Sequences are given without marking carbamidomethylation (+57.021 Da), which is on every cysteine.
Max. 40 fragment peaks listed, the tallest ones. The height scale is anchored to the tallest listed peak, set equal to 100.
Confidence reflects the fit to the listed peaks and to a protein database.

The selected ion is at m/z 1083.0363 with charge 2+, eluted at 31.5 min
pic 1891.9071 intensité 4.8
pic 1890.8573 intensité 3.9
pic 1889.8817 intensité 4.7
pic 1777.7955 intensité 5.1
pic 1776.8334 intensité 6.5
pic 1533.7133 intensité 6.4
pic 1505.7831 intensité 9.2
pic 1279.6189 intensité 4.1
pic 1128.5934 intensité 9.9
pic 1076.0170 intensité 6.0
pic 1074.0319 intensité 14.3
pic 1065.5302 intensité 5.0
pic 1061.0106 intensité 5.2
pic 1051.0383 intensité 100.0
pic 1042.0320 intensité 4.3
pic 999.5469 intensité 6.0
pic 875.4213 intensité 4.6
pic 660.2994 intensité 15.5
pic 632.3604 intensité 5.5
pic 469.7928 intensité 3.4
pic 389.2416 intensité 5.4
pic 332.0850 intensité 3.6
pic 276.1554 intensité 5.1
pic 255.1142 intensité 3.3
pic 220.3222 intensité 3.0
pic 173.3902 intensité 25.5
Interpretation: TREGTDLLLEM[Oxidation]EESGVIEK (strong, 90%)
Modifications: oxidation on M11
Formula: C90H153N23O36S
Theoretical neutral mass: 2164.0569 Da
Explained intensity: 70%
Bonds covered: 7 of 18
From protein: ATP synthase subunit beta (atpD1, A0A0D8FYN2)
Protein positions: 203-221
Taxon: Ferrimicrobium acidiphilum
Observed mass: 2164.058 Da
Fragment ions: 276.1554 y2, 389.2416 y3, 632.3604 y6, 660.2994 b6, 999.5469 b9, 1051.0383 precursor-CH4SO 2+, 1074.0319 precursor-H2O 2+, 1128.5934 b10, 1279.6189 y11, 1505.7831 y13, 1533.7133 b13, 1776.8334 b16

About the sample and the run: Origin (species): Ferrimicrobium acidiphilum DSM 19497. Experimental condition: run type: fraction series; strain: DSM 19497; material: cells; fraction: basic reverse phase fraction 05. The enzyme used for digestion was trypsin. MS/MS on Orbitrap Fusion, fragmentation by HCD.